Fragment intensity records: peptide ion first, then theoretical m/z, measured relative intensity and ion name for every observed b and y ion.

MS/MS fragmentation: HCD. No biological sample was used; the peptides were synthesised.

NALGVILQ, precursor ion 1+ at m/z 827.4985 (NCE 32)
147.08 = 28 y1;
186.09 = 21 b2;
260.16 = 37 y2;
299.17 = 52 b3;
356.19 = 100 b4;
373.24 = 12 y3;
455.26 = 89 b5;
568.35 = 27 b6;
681.43 = 6 b7

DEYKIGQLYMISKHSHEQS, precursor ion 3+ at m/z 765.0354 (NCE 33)
106.05 = 12 y1;
234.11 = 18 y2;
245.08 = 100 b2;
325.16 = 6 b5(2+);
363.15 = 7 y3;
408.14 = 24 b3;
417.70 = 15 b7(2+);
470.22 = 9 y8(2+);
500.21 = 27 y4;
526.76 = 10 y9(2+);
536.24 = 12 b4;
587.24 = 32 y5;
592.28 = 11 y10(2+);
649.32 = 36 b5;
673.81 = 10 y11(2+);
706.34 = 35 b6;
721.36 = 31 b12(2+);
724.30 = 43 y6;
730.35 = 25 y12(2+);
822.89 = 41 y14(2+);
834.40 = 48 b7;
852.40 = 17 y7;
879.44 = 45 y15(2+);
939.43 = 60 y8;
947.48 = 49 b8;
1030.50 = 10 b17(2+);
1052.51 = 33 y9;
1110.55 = 13 b9;
1183.55 = 21 y10;
1241.59 = 17 b10;
1346.62 = 9 y11

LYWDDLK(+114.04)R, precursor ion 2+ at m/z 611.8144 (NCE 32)
175.12 = 11 y1;
277.15 = 11 b2;
417.26 = 3 y2;
473.74 = 8 y6(2+);
530.34 = 12 y3;
555.27 = 2 y7(2+);
645.37 = 20 y4;
760.39 = 45 y5;
946.47 = 100 y6;
1109.54 = 15 y7

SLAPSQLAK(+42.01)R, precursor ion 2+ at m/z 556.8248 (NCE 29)
175.12 = 3 y1;
201.12 = 38 b2;
272.16 = 11 b3;
345.22 = 3 y2;
416.26 = 10 y3;
421.25 = 100 y7(2+);
456.77 = 34 y8(2+);
529.35 = 10 y4;
657.40 = 9 y5;
744.44 = 17 y6;
841.49 = 64 y7;
912.53 = 18 y8

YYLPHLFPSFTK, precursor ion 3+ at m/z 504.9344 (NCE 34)
147.11 = 17 y1;
248.16 = 23 y2;
327.13 = 23 b2;
337.67 = 6 b5(2+);
395.23 = 9 y3;
482.26 = 9 y4;
488.77 = 80 y8(2+);
537.29 = 100 y9(2+);
579.31 = 83 y5;
593.83 = 11 y10(2+);
674.33 = 9 b5;
675.37 = 9 y11(2+);
726.38 = 46 y6;
839.47 = 37 y7;
976.53 = 14 y8;
1073.58 = 17 y9

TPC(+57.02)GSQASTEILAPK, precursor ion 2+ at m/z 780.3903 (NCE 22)
147.11 = 6 y1;
244.17 = 97 y2;
315.20 = 40 y3;
503.19 = 9 b5;
631.25 = 12 b6;
681.34 = 100 y13(2+);
702.29 = 11 b7;
729.87 = 59 y14(2+);
858.49 = 13 y8;
929.53 = 14 y9;
1057.59 = 13 y10;
1132.49 = 10 b11;
1144.62 = 9 y11;
1201.64 = 25 y12;
1245.58 = 15 b12;
1316.62 = 44 b13;
1361.67 = 14 y13

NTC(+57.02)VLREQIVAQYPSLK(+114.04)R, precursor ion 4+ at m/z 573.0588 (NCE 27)
175.12 = 2 y1;
216.10 = 8 b2;
357.72 = 47 y5(2+);
376.13 = 2 b3;
417.26 = 4 y2;
439.25 = 8 y6(2+);
475.20 = 2 b4;
501.25 = 11 b8(2+);
503.28 = 1 y7(2+);
530.34 = 4 y3;
538.80 = 2 y8(2+);
557.79 = 16 b9(2+);
588.33 = 2 y9(2+);
607.32 = 8 b10(2+);
617.37 = 19 y4;
642.84 = 8 b11(2+);
706.87 = 2 b12(2+);
714.43 = 100 y5;
744.38 = 2 b6;
788.40 = 2 b13(2+);
877.49 = 13 y6;
1001.48 = 5 b8;
1005.55 = 5 y7;
1076.58 = 6 y8;
1114.57 = 6 b9;
1213.64 = 2 b10;
1284.67 = 4 b11

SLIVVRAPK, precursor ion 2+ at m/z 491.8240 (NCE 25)
147.11 = 8 y1;
201.12 = 61 b2;
244.17 = 10 y2;
314.21 = 40 b3;
315.20 = 5 y3;
335.22 = 7 y6(2+);
370.24 = 2 b7(2+);
391.77 = 100 y7(2+);
413.28 = 11 b4;
448.31 = 12 y8(2+);
471.30 = 11 y4;
512.34 = 2 b5;
570.37 = 47 y5;
668.45 = 6 b6;
669.44 = 97 y6;
739.48 = 13 b7;
782.52 = 69 y7

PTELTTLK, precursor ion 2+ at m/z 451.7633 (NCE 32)
147.11 = 28 y1;
199.11 = 20 b2;
260.20 = 15 y2;
328.15 = 15 b3;
361.24 = 20 y3;
441.23 = 9 b4;
462.29 = 21 y4;
542.28 = 2 b5;
575.38 = 24 y5;
643.33 = 3 b6;
704.42 = 49 y6;
805.47 = 100 y7

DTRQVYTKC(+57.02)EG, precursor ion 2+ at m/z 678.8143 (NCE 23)
365.11 = 29 y3;
576.78 = 29 b9(2+);
621.30 = 100 y10(2+);
641.30 = 43 b10(2+);
992.52 = 29 b8

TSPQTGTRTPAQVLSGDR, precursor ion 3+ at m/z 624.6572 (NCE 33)
175.12 = 23 y1;
189.09 = 6 b2;
347.17 = 2 y3;
434.20 = 15 y4;
471.75 = 1 y9(2+);
547.28 = 18 y5;
646.35 = 10 y6;
650.85 = 4 y12(2+);
679.36 = 30 y13(2+);
729.89 = 100 y14(2+);
774.41 = 5 y7;
793.92 = 43 y15(2+);
842.44 = 41 y16(2+);
845.45 = 2 y8;
885.96 = 1 y17(2+);
930.46 = 1 b9;
942.50 = 7 y9

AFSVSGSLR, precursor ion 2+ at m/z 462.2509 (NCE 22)
219.11 = 38 b2;
306.14 = 14 b3;
353.20 = 4 y7(2+);
375.24 = 2 y3;
405.21 = 2 b4;
426.73 = 7 y8(2+);
432.26 = 18 y4;
492.25 = 3 b5;
519.29 = 59 y5;
618.36 = 19 y6;
705.39 = 100 y7